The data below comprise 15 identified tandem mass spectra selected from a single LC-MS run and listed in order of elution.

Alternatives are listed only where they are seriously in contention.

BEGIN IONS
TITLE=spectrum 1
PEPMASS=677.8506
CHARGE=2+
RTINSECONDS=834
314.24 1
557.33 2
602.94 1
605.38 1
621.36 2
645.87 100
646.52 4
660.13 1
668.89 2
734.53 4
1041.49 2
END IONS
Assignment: [TMT6plex]-M[Oxidation]EDETQK[TMT6plex]
Estimated confidence: 0.90
Other possibilities: none found
Matched peaks:
605.38,y3
621.36,b3
668.89,precursor-H2O²⁺
734.53,y4

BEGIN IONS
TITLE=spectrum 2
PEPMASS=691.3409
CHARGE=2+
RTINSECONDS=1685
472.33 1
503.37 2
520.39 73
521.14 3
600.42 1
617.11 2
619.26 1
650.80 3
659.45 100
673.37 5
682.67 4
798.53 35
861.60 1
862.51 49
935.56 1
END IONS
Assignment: [TMT6plex]-NQQM[Oxidation]DPFTR
Estimated confidence: 0.90
Other possibilities: none found
Matched peaks:
520.39,y4
682.67,precursor-H2O²⁺
862.51,b5

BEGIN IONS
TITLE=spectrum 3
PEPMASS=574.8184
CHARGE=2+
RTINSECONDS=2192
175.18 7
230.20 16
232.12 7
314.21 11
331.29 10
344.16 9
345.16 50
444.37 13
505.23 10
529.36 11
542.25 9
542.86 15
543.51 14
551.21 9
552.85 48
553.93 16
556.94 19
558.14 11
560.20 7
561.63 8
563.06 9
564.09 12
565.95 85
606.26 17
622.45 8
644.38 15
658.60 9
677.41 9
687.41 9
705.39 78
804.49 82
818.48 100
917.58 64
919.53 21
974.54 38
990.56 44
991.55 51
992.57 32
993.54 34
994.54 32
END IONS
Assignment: [TMT6plex]-DC[Carbamidomethyl]TVLVGR
Estimated confidence: 0.99
Other possibilities: none found
Matched peaks:
175.18,y1
232.12,y2
314.21,y3-NH3
331.29,y3
345.16,b1
444.37,y4
505.23,b2
543.51,y5
565.95,precursor-H2O²⁺
606.26,b3
644.38,y6
677.41,a4
687.41,b4-H2O
705.39,b4
804.49,y7
818.48,b5
917.58,b6
974.54,b7

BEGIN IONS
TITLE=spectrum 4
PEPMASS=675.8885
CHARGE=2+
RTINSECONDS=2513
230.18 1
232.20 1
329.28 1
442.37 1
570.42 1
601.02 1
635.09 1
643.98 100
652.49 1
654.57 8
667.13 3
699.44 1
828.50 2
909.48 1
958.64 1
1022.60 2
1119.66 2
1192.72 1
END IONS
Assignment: [TMT6plex]-VLQEEM[Oxidation]K[TMT6plex]
Estimated confidence: 0.90
Other possibilities: none found
Matched peaks:
329.28,b1
442.37,b2
570.42,b3
652.49,y3
667.13,precursor-H2O²⁺
699.44,b4
828.50,b5
1022.60,y6

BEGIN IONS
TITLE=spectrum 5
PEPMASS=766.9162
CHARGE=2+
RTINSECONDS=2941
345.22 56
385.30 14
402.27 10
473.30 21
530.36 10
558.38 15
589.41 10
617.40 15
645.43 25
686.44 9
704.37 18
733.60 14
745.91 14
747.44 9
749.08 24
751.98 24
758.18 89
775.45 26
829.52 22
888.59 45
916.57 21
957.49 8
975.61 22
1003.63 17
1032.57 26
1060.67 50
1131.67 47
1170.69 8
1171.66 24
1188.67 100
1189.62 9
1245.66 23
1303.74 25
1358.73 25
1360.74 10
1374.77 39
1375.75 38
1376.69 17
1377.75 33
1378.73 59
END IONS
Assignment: [TMT6plex]-DQGSSALSGVGGIR
Estimated confidence: 0.99
Other possibilities: none found
Matched peaks:
345.22,y3 or b1
385.30,y4-NH3
402.27,y4
473.30,b2
530.36,b3
558.38,y6
589.41,a4
617.40,b4
645.43,y7
686.44,b5-H2O
704.37,b5
747.44,a6
758.18,precursor-H2O²⁺
775.45,b6
829.52,y9
888.59,b7
916.57,y10
957.49,b8-H2O
975.61,b8
1003.63,y11
1032.57,b9
1060.67,y12
1131.67,b10
1170.69,b11-H2O or y13-H2O
1171.66,b11-NH3 or y13-NH3
1188.67,y13
1189.62,y13 13C
1245.66,b12
1358.73,b13

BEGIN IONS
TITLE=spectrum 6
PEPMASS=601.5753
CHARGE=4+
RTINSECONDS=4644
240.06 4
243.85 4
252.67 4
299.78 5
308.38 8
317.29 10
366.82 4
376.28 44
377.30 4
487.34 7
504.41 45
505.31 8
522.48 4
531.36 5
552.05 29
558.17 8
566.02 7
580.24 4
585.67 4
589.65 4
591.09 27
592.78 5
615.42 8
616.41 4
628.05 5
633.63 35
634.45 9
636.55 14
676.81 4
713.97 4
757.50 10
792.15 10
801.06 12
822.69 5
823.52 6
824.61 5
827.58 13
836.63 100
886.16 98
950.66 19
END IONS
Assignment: [TMT6plex]-ISSDQLSSEHLSSAVEQK[TMT6plex]
Estimated confidence: 0.99
Other possibilities: none found
Matched peaks:
317.29,y3²⁺
366.82,y4²⁺
376.28,y1
377.30,y1 13C
487.34,y2-NH3
504.41,y2
505.31,y2 13C
615.42,y3-H2O
633.63,y3
634.45,y3 13C
757.50,b12²⁺
792.15,b13-H2O²⁺
801.06,b13²⁺
822.69,y13²⁺
827.58,b14-H2O²⁺
836.63,b14²⁺
886.16,b15²⁺
950.66,b16²⁺

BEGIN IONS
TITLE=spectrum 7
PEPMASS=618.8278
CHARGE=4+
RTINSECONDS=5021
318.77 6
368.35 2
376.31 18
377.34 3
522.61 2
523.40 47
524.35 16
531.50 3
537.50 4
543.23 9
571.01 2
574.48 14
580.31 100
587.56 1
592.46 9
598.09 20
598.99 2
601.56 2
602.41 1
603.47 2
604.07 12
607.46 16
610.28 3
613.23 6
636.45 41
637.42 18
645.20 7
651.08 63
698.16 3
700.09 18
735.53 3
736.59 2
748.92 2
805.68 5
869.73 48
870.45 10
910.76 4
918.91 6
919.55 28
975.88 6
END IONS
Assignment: [TMT6plex]-HC[Carbamidomethyl]LTHIC[Carbamidomethyl]QDTNQVLFK[TMT6plex]
Estimated confidence: 0.90
Other possibilities: none found
Matched peaks:
318.77,y3²⁺
376.31,y1
377.34,y1 13C
523.40,y2
524.35,y2 13C
580.31,b12³⁺
636.45,y3
637.42,y3 13C
651.08,b14³⁺
698.16,b9²⁺
700.09,b15³⁺
735.53,y4
736.59,y4 13C
805.68,b11²⁺
869.73,b12²⁺
918.91,b13²⁺

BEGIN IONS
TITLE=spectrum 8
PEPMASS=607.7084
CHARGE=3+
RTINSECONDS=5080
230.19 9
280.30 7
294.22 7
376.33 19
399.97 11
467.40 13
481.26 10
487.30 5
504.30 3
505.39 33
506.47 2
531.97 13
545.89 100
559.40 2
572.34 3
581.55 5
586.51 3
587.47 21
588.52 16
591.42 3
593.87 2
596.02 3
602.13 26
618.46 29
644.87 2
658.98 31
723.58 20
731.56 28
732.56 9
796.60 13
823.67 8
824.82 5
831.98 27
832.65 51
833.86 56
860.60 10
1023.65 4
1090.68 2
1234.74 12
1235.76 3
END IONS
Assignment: [TMT6plex]-K[TMT6plex]PNYELLEK[TMT6plex]
Estimated confidence: 0.99
Other possibilities: none found
Matched peaks:
294.22,b1²⁺
376.33,y1
399.97,b3²⁺
481.26,b4²⁺
487.30,y2-H2O
505.39,y2
506.47,y2 13C
545.89,b5²⁺
559.40,a1
587.47,b1
618.46,y3
658.98,b7²⁺
723.58,b8²⁺
731.56,y4
732.56,y4 13C
860.60,y5
1023.65,y6
1090.68,b5
1234.74,y8
1235.76,y8 13C

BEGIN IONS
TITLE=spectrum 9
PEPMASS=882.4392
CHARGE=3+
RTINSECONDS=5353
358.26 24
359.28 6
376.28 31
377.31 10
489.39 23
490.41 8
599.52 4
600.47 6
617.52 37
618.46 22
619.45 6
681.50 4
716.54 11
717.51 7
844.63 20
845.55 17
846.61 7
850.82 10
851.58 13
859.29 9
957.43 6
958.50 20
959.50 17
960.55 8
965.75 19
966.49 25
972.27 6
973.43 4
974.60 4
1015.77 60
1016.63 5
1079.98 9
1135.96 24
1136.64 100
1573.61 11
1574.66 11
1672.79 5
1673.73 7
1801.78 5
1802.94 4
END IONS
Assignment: [TMT6plex]-QPPEYNPNDEEEEEVQLK[TMT6plex]
Estimated confidence: 0.99
Other possibilities: none found
Matched peaks:
358.26,b1
376.28,y1
377.31,y1 13C
489.39,y2
490.41,y2 13C
599.52,y3-H2O
600.47,y3-NH3
617.52,y3
716.54,y4
844.63,y12²⁺
845.55,y5
846.61,y5 13C
958.50,b6
965.75,b14²⁺
974.60,y6
1801.78,y13
1802.94,y13 13C

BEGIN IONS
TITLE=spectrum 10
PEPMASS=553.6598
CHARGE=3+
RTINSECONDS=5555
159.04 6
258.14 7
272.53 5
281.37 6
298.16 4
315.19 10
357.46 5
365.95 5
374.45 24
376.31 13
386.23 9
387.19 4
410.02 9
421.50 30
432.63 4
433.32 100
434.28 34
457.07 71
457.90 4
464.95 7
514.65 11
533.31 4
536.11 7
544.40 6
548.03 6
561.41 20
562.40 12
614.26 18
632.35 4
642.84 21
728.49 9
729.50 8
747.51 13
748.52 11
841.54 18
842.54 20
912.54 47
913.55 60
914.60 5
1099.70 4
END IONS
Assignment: [TMT6plex]-QLDAAIAWQGK[TMT6plex]
Estimated confidence: 0.99
Other possibilities: none found
Matched peaks:
159.04,imm(W)
281.37,y3²⁺
374.45,y4²⁺
376.31,y1
410.02,y5²⁺
421.50,b6²⁺
433.32,y2
434.28,y2 13C
457.07,b7²⁺
544.40,y3-NH3
548.03,precursor-H2O³⁺
561.41,y3
614.26,b9²⁺
728.49,b5
747.51,y4
841.54,b6
912.54,b7

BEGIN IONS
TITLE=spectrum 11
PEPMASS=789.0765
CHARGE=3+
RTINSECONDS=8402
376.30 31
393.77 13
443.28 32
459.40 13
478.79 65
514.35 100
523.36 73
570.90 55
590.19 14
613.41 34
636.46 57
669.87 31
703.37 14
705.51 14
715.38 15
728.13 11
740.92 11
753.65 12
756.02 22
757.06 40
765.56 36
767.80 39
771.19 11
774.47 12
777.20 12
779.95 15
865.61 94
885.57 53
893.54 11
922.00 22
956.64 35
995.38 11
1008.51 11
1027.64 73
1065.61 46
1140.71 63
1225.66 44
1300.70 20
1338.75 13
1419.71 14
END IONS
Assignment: [TMT6plex]-ELNEAVAALC[Carbamidomethyl]GDQEIM[Oxidation]K[TMT6plex]
Estimated confidence: 0.99
Other possibilities: none found
Matched peaks:
376.30,y1
393.77,b5²⁺
514.35,b8²⁺
523.36,y2
570.90,b9²⁺
613.41,y8²⁺
636.46,y3
669.87,y9²⁺
705.51,y10²⁺
715.38,b4
728.13,b12-H2O²⁺
740.92,y11²⁺
765.56,y4
865.61,b14²⁺
885.57,b6
893.54,y5
922.00,b15²⁺
956.64,b7
1008.51,y6
1027.64,b8
1065.61,y7
1140.71,b9
1225.66,y8
1300.70,b10
1338.75,y9

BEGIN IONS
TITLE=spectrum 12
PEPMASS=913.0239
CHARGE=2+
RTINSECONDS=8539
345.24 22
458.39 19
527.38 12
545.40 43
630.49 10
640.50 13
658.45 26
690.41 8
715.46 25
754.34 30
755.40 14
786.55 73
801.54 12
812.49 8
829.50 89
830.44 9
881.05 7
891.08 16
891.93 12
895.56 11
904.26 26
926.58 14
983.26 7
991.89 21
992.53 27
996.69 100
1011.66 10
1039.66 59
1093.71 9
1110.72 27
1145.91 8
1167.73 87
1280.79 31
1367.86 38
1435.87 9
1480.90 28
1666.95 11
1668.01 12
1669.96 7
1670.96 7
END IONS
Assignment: [TMT6plex]-DLSIGNPIPTVVSGAR
Estimated confidence: 0.99
Other possibilities: none found
Matched peaks:
345.24,b1
458.39,b2
527.38,b3-H2O
545.40,b3
630.49,a4
640.50,b4-H2O
658.45,b4
715.46,b5
786.55,y8
801.54,a6
812.49,b6-NH3
829.50,b6
830.44,b6 13C
904.26,precursor-H2O²⁺
926.58,b7
996.69,y10
1011.66,a8
1039.66,b8
1093.71,y11-NH3
1110.72,y11
1167.73,y12
1280.79,y13
1367.86,y14
1435.87,b12
1480.90,y15

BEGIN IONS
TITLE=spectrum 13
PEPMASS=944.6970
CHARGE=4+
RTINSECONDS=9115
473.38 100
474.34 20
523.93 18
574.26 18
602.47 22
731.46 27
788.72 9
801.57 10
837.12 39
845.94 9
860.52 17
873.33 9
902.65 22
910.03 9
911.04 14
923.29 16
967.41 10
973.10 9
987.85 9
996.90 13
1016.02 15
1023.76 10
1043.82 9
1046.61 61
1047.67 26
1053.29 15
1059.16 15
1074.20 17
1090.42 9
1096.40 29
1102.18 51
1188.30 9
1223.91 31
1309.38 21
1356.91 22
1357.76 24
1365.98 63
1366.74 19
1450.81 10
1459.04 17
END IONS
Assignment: [TMT6plex]-LADDADDTPMEESALQNTNNANGIWEEEPK[TMT6plex]
Estimated confidence: 0.90
Other possibilities: none found
Matched peaks:
473.38,y2
474.34,y2 13C
523.93,y6²⁺ or b8²⁺
602.47,y3
731.46,y4
845.94,b14²⁺
860.52,y5
902.65,b15²⁺
923.29,y14²⁺
1023.76,b17²⁺
1043.82,y16²⁺
1046.61,y6
1047.67,y6 13C
1074.20,b18²⁺
1188.30,b20²⁺
1223.91,b21²⁺
1309.38,b23²⁺
1356.91,b24-H2O²⁺ or y22-H2O²⁺
1365.98,y22²⁺ or b24²⁺
1459.04,b25²⁺

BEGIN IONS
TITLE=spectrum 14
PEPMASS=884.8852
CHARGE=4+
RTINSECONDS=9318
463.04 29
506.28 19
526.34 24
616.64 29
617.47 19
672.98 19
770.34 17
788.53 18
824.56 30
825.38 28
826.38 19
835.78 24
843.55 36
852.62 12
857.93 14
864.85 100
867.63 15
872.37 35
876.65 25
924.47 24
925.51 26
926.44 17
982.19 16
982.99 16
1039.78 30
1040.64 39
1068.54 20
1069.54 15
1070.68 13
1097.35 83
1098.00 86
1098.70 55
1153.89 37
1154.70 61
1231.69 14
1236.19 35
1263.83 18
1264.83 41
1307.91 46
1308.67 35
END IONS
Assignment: [TMT6plex]-C[Carbamidomethyl]FC[Carbamidomethyl]QVSGYLDDC[Carbamidomethyl]TC[Carbamidomethyl]DVETIDRFNNYR
Estimated confidence: 0.90
Other possibilities: none found
Matched peaks:
506.28,b6²⁺
672.98,b9²⁺
924.47,b5
982.19,y15²⁺
1039.78,y16²⁺
1068.54,b7
1069.54,b7 13C
1097.35,y17²⁺
1153.89,y18²⁺
1231.69,b8
1263.83,y20²⁺

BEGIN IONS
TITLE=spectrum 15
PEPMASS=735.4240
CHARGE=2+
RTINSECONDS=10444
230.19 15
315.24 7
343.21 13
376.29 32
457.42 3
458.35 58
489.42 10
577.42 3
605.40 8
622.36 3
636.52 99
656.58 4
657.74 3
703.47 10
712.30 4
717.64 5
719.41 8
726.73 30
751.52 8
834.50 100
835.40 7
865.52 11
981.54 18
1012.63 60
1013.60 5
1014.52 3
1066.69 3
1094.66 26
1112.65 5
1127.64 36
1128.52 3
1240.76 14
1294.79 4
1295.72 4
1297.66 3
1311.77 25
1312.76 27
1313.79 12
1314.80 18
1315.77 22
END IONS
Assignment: [TMT6plex]-IDFNDFIK[TMT6plex]
Estimated confidence: 0.99
Other possibilities: none found
Matched peaks:
315.24,a1
343.21,b1
376.29,y1
458.35,b2
489.42,y2
577.42,a3
605.40,b3
636.52,y3
719.41,b4
726.73,precursor-H2O²⁺
751.52,y4
834.50,b5
835.40,b5 13C
865.52,y5
981.54,b6
1012.63,y6
1013.60,y6 13C
1066.69,a7
1094.66,b7
1127.64,y7
1128.52,y7 13C

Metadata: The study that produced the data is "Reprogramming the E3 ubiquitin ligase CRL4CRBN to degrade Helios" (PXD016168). Sample source (organism): Homo sapiens. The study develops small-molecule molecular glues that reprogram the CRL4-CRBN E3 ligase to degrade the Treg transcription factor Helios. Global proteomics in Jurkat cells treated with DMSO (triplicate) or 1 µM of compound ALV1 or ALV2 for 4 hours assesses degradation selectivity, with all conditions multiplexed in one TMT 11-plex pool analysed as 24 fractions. Recorded for this sample: run type: fraction series; strain: Jurkat; material: cells; health: T-cell acute lymphoblastic leukemia cell line; time: 4 hours; tmt channels: vehicle (DMSO) x3, ALV1 1 µM, ALV2 1 µM; fraction: 23. Protein digestion was performed with trypsin. Run on Orbitrap Fusion Lumos, fragmented with CID. Fragment m/z values are accurate only to about 0.5.